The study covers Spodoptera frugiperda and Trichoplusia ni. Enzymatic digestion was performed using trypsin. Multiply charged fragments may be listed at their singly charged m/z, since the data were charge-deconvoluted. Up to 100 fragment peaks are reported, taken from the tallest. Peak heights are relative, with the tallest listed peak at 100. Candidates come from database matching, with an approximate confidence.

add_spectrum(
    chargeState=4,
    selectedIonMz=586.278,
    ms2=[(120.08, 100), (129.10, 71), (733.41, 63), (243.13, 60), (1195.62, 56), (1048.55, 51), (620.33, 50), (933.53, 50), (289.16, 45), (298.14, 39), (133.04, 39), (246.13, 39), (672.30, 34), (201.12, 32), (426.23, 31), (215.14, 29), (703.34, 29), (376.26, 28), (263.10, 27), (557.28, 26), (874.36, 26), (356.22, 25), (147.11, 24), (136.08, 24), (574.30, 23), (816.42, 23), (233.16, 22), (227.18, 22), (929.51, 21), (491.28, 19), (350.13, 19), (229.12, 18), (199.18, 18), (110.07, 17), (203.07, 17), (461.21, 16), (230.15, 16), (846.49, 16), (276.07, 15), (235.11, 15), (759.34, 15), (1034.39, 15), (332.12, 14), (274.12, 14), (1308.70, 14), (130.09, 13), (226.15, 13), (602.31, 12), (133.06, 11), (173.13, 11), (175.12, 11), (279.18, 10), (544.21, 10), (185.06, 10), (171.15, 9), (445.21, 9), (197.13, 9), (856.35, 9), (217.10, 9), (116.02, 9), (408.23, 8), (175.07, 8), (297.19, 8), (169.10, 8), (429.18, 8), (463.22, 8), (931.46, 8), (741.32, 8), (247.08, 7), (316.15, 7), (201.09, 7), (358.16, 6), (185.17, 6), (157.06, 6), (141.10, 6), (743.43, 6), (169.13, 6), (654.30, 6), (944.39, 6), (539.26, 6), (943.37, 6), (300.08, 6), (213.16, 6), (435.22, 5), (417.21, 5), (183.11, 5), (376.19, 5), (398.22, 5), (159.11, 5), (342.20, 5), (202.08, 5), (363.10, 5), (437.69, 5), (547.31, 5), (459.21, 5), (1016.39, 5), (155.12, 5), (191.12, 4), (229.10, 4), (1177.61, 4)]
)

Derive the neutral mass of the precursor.
2341.083 Da, obtained as 4 × (m/z − 1.00728).

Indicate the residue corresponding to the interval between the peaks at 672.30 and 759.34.
Delta = 87.04; match: serine (S) (residue mass 87.03).

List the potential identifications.
KPAEMDSDC(+57.02)LFDSLIEDTKK (0.99)

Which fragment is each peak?
147.11 is y1 | 376.26 is y3 | 491.28 is y4 | 620.33 is y5 | 733.41 is y6 | 846.49 is y7 | 933.53 is y8 | 1048.55 is y9 | 1195.62 is y10 | 1308.70 is y11 | 226.15 is b2 | 297.19 is b3 | 426.23 is b4 | 557.28 is b5 | 672.30 is b6 | 759.34 is b7 | 874.36 is b8 | 437.69 is b8++ | 1034.39 is b9 | 129.10 is y1-H2O | 130.09 is y1-NH3 | 602.31 is y5-H2O | 1177.61 is y10-H2O | 279.18 is b3-H2O | 408.23 is b4-H2O | 539.26 is b5-H2O | 654.30 is b6-H2O | 741.32 is b7-H2O | 856.35 is b8-H2O | 141.10 is internal-PA-CO | 169.10 is internal-PA | 173.13 is internal-SL-CO | 175.07 is internal-DS-CO | 183.11 is internal-SL-H2O | 185.06 is internal-DS-H2O | 199.18 is internal-LI-CO | 201.09 is internal-AE | 201.12 is internal-SL | 203.07 is internal-DS | 215.14 is internal-IE-CO | 227.18 is internal-LI | 230.15 is internal-TK | 235.11 is internal-FD-CO | 243.13 is internal-IE | 246.13 is internal-C(+57.02)L-CO | 247.08 is internal-MD | 263.10 is internal-FD | 274.12 is internal-C(+57.02)L | 276.07 is internal-DC(+57.02) | 298.14 is internal-PAE | 316.15 is internal-DSL | 332.12 is internal-FDS-H2O | 350.13 is internal-FDS | 356.22 is internal-LIE | 358.16 is internal-IED | 363.10 is internal-SDC(+57.02) | 376.19 is internal-LFD | 429.18 is internal-PAEM | 459.21 is internal-IEDT | 463.22 is internal-LFDS | 544.21 is internal-PAEMD | 120.08 is F immonium | 133.04 is C(cam) immonium

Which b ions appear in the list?
b2, b3, b4, b5, b6, b7, b8 and b9.

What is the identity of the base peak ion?
Ion F immonium is the peak at m/z 120.08: the immonium ion of phenylalanine.

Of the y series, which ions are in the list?
y1, y3, y4, y5, y6, y7, y8, y9, y10 and y11.